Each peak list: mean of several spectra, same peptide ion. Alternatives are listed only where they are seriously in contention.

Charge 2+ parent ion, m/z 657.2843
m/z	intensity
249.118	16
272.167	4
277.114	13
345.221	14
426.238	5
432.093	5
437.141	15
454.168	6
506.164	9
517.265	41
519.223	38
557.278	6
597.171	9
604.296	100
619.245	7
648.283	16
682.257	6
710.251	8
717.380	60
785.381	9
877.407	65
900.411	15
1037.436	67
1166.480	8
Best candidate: FEC(cam)C(cam)LSGDGLR 0.99
PTMs: carbamidomethylation on C3 and carbamidomethylation on C4
Calculated monoisotopic mass: 1312.5540 Da
Explained intensity: 85%
Peaks accounted for:
345.22  y(3) +GLR
517.27  y(5) +GD
604.30  y(6) +S
717.38  y(7) +L
877.41  y(8) +C(cam)
1037.44  y(9) +C(cam)
519.22  y(9)++
1166.48  y(10) +E
277.11  b(2) +FE
437.14  b(3) +C(cam)
597.17  b(4) +C(cam)
710.25  b(5) +L
249.12  a(2)
682.26  a(5)

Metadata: Sampled organism(s): Zea mays. Fragmentation type: CID.